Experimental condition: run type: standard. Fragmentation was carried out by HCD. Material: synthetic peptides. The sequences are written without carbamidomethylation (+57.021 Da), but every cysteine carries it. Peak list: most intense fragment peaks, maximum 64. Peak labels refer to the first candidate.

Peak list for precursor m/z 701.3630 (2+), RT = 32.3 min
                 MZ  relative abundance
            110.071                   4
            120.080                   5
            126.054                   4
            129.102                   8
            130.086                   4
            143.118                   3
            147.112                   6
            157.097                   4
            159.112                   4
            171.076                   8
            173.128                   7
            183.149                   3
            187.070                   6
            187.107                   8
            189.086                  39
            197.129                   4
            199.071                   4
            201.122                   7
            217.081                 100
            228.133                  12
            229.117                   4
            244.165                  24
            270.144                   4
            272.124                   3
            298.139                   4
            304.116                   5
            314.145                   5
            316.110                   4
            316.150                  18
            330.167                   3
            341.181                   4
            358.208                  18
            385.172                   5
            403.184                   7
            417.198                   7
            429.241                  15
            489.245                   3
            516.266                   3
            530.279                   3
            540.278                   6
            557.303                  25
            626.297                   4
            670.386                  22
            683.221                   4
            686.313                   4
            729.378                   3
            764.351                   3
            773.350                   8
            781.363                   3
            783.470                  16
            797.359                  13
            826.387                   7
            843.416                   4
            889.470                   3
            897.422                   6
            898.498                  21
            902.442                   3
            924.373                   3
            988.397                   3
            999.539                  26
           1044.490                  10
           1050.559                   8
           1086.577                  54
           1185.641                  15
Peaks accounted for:
129.102  y_1-H2O
130.086  y_1-NH3
147.112  y_1
159.112  internal-VS-CO
187.107  internal-VS
189.086  a_2
199.071  b_2-H2O
201.122  internal-EV-CO
217.081  b_2
229.117  internal-EV
244.165  y_2
298.139  b_3-H2O
314.145  internal-QAN
316.150  b_3
330.167  internal-TDL
341.181  y_3-NH3
358.208  y_3
385.172  b_4-H2O
403.184  b_4
417.198  internal-EVST
429.241  y_4
540.278  y_5-NH3
557.303  y_5
670.386  y_6
783.470  y_7
898.498  y_8
999.539  y_9
1086.577  y_10
1185.641  y_11
Peptide candidates:
- SEVSTDLIQANPK - 0.99
PTMs: none; Chemical formula: C59H100N16O23; Calculated monoisotopic mass: 1400.7147 Da; Share of listed intensity explained: 73%; Precursor neutral mass: 1400.711 Da